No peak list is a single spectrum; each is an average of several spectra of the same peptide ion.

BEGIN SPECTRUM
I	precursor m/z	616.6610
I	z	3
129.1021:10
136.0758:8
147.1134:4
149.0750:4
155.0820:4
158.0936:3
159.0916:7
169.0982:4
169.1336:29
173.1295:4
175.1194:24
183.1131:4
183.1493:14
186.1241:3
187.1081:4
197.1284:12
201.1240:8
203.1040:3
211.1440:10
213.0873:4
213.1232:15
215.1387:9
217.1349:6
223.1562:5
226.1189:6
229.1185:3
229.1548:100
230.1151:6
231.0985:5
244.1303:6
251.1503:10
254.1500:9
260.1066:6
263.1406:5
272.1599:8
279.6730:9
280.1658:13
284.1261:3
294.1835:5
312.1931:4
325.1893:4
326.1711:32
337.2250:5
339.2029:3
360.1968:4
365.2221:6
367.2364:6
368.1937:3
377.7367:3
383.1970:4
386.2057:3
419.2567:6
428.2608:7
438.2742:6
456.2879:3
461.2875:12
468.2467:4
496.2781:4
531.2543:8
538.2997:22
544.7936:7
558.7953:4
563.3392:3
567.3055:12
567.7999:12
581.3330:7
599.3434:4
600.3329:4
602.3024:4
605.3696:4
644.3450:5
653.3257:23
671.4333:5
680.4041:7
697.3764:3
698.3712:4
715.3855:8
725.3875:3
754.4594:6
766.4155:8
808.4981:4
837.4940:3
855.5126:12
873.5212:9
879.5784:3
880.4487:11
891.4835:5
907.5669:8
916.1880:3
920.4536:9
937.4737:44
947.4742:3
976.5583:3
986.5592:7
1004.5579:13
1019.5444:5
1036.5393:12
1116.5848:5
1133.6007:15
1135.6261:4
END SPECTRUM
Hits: {"MQSLALAPVGNLDSYIR": 0.99}
Modified residues: none | Molecular formula: C81H134N22O25S | Monoisotopic mass: 1846.9611 Da | Share of listed intensity explained: 31% | From protein: RNA polymerase sigma factor RpoH (rpoH, P0AGB3) | Protein positions: 5-21
Assignments: 175.1194 -> y1, 538.2997 -> y4, 653.3257 -> y5, 766.4155 -> y6, 880.4487 -> y7, 937.4737 -> y8, 1036.5393 -> y9, 1133.6007 -> y10, 567.3055 -> y10++, 260.1066 -> b2, 531.2543 -> b5, 644.3450 -> b6, 715.3855 -> b7, 158.0936 -> y1-NH3, 920.4536 -> y8-NH3, 1116.5848 -> y10-NH3, 558.7953 -> y10-NH3++, 697.3764 -> b7-H2O, 254.1500 -> internal-PVG, 272.1599 -> internal-SLA, 325.1893 -> internal-APVG, 368.1937 -> internal-PVGN, 136.0758 -> immonium Y, 567.7999 -> y10++ M+1

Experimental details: Species of origin: Escherichia coli. The fragments were produced by HCD.